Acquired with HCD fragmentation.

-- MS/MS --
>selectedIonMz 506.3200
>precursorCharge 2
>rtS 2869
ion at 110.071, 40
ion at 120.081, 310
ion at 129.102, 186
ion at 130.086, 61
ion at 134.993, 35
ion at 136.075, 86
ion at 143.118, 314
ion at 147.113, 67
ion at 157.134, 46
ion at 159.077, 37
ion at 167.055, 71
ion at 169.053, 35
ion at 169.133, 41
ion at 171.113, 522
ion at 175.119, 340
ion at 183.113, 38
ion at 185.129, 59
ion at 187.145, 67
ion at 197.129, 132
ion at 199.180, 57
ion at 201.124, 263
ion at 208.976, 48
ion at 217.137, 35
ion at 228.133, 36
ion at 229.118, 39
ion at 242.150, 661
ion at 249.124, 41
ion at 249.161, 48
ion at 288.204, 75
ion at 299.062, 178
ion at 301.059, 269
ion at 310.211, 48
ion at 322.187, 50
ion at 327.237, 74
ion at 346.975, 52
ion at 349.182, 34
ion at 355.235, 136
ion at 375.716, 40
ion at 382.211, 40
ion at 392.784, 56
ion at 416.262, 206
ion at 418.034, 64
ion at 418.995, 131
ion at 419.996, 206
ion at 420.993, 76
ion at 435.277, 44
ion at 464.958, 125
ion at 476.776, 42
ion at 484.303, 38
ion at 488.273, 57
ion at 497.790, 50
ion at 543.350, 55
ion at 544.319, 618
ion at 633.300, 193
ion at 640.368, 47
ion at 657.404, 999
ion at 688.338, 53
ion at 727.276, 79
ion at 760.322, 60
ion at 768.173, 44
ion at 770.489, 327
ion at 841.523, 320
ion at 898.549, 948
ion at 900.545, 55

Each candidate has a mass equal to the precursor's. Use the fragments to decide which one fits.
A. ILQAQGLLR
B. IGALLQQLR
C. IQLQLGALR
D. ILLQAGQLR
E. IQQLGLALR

B
b and y ions that find a matching peak: 5 for A, 11 for B, 8 for C, 5 for D and 5 for E.

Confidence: 0.99
Peak assignments: [(175.119, "y1"), (288.204, "y2"), (416.262, "y3"), (544.319, "y4"), (657.404, "y5"), (770.489, "y6"), (841.523, "y7"), (898.549, "y8"), (171.113, "b2"), (242.150, "b3"), (355.235, "b4"), (143.118, "a2"), (327.237, "a4"), (157.134, "int(AL-CO)"), (185.129, "int(AL)")]